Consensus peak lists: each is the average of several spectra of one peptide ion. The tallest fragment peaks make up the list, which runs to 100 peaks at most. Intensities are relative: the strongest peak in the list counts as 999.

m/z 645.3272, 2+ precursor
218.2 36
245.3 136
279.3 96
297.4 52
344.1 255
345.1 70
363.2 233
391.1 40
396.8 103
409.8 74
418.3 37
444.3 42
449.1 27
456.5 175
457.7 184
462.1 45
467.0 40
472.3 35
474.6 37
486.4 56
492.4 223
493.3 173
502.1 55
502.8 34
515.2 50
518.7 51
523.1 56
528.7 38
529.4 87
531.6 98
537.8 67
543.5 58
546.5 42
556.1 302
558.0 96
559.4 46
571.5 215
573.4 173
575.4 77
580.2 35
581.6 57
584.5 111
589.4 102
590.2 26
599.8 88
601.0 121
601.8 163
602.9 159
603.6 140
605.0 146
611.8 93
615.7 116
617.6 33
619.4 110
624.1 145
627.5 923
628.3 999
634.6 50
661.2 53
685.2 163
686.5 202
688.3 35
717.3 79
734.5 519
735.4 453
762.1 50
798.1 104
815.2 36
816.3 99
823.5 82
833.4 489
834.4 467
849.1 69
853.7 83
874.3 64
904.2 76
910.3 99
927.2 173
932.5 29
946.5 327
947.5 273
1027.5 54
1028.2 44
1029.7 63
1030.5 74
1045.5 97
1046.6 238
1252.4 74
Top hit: DEVLVEIETDK (confidence 0.99)
Calculated monoisotopic mass: 1288.6398 Da
Matched intensity: 24%
Cleavages seen: 7 of 10
Fragment annotation: 363.2 is y3; 492.4 is y4; 734.5 is y6; 833.4 is y7; 946.5 is y8; 1045.5 is y9; 344.1 is b3; 556.1 is b5; 685.2 is b6; 717.3 is y6-NH3; 816.3 is y7-NH3; 1027.5 is y9-H2O

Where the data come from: Sample species: Escherichia coli. Fragmentation type: CID. MS2 resolution: low (0.5 m/z tolerance).